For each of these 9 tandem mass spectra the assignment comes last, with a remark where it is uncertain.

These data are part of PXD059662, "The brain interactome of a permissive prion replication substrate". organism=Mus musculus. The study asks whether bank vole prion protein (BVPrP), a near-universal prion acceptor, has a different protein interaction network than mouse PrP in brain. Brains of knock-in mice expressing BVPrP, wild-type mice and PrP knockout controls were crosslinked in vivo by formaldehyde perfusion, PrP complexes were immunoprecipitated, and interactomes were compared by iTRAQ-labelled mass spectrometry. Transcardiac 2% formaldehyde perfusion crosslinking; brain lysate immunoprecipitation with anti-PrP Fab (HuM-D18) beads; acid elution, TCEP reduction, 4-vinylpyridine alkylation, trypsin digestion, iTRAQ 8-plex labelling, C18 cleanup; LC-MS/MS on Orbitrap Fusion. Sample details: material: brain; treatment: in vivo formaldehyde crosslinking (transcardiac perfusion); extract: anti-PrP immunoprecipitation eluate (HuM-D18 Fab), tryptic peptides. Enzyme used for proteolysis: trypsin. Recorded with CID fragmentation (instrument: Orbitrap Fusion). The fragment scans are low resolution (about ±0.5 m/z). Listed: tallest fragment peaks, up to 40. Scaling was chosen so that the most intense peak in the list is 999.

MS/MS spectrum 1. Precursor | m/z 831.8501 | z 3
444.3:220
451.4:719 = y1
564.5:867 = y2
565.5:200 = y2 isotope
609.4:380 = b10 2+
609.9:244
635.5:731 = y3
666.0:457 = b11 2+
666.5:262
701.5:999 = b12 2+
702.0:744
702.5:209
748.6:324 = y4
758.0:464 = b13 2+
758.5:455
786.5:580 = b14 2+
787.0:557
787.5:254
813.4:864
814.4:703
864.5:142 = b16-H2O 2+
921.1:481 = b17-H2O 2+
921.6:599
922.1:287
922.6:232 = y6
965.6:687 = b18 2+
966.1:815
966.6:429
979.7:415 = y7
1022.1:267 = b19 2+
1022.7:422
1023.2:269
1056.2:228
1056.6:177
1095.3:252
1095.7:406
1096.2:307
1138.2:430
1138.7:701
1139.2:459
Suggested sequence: [iTRAQ8plex]-AAPILFASAALALGSSLALK[iTRAQ8plex]
Match confidence: good
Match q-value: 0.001

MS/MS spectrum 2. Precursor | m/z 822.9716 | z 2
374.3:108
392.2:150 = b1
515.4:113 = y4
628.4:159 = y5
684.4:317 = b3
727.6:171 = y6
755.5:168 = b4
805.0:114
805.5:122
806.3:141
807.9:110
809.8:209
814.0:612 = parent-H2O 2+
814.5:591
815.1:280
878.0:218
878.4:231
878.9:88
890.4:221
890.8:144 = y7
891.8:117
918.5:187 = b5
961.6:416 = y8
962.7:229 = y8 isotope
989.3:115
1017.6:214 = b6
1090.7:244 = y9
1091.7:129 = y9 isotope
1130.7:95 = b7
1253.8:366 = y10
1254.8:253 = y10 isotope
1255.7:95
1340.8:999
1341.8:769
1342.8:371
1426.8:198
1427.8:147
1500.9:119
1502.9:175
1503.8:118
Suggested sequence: [iTRAQ8plex]-SYEAYVLNIIR
Match confidence: firm
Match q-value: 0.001

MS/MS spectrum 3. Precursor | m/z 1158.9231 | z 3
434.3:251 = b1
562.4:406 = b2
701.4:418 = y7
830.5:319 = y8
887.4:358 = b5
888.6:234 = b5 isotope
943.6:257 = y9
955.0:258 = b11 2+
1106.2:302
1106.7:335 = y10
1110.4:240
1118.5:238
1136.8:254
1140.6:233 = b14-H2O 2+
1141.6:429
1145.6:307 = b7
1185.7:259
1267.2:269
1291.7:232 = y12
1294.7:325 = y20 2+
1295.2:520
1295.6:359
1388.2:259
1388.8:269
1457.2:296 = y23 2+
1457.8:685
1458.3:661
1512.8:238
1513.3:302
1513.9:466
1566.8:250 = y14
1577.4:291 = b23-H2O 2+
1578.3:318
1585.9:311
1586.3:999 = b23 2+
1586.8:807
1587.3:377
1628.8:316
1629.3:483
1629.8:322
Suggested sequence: [iTRAQ8plex]-EQPLDEEMK[iTRAQ8plex]EAFQNAYLELGGLGER
Match confidence: good
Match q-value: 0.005

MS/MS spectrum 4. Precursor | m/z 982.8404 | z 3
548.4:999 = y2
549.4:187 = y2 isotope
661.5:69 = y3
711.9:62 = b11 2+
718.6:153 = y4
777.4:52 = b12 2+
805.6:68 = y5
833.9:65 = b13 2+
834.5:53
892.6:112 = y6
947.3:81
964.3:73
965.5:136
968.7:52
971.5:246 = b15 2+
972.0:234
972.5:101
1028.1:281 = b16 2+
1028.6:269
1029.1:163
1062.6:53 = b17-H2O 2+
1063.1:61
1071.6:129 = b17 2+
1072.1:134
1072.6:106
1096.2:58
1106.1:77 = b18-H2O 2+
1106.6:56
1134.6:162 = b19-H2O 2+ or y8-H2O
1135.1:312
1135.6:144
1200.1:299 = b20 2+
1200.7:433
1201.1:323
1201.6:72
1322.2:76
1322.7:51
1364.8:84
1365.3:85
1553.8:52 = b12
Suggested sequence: [iTRAQ8plex]-VAMQDATAQMAMLQFISSGLPK[iTRAQ8plex]
Match confidence: good
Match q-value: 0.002

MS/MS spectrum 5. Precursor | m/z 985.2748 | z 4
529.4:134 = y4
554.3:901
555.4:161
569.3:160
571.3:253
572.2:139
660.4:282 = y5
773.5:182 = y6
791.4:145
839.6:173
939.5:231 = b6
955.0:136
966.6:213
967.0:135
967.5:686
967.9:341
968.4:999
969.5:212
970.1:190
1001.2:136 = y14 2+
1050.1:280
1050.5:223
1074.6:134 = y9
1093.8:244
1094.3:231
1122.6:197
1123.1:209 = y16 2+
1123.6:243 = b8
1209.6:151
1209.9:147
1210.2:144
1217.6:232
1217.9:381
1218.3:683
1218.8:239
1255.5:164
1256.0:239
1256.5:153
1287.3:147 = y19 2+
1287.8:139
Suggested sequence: [iTRAQ8plex]-TAFDEAIAELDTLNEESYK[iTRAQ8plex]DSTLIMQLLR
Match confidence: good
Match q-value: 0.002

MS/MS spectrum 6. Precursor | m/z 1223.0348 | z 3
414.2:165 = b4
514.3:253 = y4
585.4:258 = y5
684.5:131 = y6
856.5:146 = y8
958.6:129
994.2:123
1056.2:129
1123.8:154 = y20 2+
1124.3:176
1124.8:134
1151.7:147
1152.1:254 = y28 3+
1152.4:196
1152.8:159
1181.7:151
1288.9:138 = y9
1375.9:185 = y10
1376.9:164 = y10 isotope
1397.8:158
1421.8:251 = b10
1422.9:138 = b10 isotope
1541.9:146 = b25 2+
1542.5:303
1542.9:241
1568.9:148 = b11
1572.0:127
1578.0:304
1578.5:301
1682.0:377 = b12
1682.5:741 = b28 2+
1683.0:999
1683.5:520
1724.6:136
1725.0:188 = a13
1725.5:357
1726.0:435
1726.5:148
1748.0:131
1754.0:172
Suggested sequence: [Acetyl]-GDQALSFLK[iTRAQ8plex]DFLAGGIAAAVSK[iTRAQ8plex]TAVAPIER
Match confidence: good
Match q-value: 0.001

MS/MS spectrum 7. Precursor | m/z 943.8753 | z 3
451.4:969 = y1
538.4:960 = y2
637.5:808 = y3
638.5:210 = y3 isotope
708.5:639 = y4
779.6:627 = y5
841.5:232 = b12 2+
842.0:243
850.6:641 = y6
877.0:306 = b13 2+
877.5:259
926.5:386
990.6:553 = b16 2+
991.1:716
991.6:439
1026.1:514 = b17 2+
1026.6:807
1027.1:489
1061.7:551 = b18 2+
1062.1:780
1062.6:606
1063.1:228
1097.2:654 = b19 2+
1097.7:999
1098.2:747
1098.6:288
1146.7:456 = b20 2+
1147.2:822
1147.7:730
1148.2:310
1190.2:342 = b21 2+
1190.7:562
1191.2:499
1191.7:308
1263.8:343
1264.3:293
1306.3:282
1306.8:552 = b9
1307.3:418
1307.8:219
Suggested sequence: [Acetyl]-GDQALSFLK[iTRAQ8plex]DFLAGGIAAAVSK[iTRAQ8plex]
Match confidence: good
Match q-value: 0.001

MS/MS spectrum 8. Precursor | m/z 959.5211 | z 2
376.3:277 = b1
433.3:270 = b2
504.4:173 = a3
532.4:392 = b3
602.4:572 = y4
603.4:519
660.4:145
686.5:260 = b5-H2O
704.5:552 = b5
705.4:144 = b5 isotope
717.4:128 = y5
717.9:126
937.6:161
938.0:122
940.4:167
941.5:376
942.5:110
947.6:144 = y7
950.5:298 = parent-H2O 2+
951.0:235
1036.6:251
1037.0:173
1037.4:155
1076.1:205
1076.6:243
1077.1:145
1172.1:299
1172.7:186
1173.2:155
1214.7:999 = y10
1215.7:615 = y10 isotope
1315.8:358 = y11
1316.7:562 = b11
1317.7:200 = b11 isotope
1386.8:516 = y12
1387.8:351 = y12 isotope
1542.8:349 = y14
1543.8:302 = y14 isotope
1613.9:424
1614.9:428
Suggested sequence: [iTRAQ8plex]-AGVATPGLTEDQLWR
Match confidence: firm
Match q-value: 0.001

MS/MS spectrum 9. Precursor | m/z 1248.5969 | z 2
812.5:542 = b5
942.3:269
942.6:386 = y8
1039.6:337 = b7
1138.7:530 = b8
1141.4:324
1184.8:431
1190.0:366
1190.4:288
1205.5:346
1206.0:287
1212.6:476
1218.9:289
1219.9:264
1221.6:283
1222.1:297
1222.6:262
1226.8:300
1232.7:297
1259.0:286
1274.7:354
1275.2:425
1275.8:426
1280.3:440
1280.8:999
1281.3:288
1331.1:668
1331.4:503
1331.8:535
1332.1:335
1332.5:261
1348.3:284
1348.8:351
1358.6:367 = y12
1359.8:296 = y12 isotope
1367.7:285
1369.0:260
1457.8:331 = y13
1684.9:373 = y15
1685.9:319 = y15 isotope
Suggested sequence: [iTRAQ8plex]-AGYTDQVVIGMDVAASEFYR
Match confidence: tentative